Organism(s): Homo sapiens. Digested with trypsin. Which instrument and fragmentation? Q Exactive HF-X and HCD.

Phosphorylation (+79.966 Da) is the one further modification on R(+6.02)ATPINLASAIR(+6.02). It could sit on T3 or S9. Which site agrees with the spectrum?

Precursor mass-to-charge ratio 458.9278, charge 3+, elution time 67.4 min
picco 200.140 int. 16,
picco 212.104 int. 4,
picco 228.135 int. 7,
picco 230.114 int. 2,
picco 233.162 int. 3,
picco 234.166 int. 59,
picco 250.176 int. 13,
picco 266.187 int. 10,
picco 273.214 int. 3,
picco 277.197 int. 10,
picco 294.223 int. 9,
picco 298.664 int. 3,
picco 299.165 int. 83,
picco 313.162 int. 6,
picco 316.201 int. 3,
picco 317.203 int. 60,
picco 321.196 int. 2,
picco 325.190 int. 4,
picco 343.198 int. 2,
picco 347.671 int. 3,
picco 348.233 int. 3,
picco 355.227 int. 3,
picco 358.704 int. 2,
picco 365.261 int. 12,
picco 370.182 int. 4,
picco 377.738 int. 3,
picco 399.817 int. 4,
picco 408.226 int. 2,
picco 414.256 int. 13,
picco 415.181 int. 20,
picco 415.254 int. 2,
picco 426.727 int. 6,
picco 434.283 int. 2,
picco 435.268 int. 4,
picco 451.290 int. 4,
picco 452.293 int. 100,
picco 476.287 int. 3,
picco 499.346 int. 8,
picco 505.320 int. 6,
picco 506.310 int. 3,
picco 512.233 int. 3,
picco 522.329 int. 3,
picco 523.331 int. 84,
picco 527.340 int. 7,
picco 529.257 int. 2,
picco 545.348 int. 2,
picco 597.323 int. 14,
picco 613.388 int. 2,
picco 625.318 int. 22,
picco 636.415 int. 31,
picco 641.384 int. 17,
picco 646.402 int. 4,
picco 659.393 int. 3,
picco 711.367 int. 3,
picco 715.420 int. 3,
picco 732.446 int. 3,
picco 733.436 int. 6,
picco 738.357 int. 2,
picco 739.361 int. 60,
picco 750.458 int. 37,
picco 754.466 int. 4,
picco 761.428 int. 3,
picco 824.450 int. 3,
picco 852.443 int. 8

Agreement with y4 at 452.293, y5 at 523.331 and b6 at 739.361 is found for T3 but not for S9. Assigned site T3: R(+6.02)AT(+79.97)PINLASAIR(+6.02).

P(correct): 99%
Labelled peaks: y2 294.22 | y3 365.26 | y4 452.29 | y5 523.33 | y6 636.42 | y7 750.46 | b2 234.17 | b3 415.18 | b4 512.23 | b5 625.32 | b5++ 313.16 | b6 739.36 | b6++ 370.18 | b7 852.44 | b7++ 426.73 | y2-NH3 277.20 | y3-NH3 348.23 | y4-H2O 434.28 | y4-NH3 435.27 | y5-H2O 505.32 | y7-H2O 732.45 | y7-NH3 733.44 | b3-H3PO4 317.20 | b4-H3PO4 414.26 | b5-H3PO4 527.34 | b6-H3PO4 641.38 | b6-H3PO4++ 321.20 | b7-H3PO4 754.47 | b7-H3PO4++ 377.74 | a5 597.32 | a6 711.37 | a7 824.45 | int IN-CO 200.14 | int ASA-H2O 212.10 | int IN 228.14 | int ASA 230.11 | int PIN 325.19 | int LASA 343.20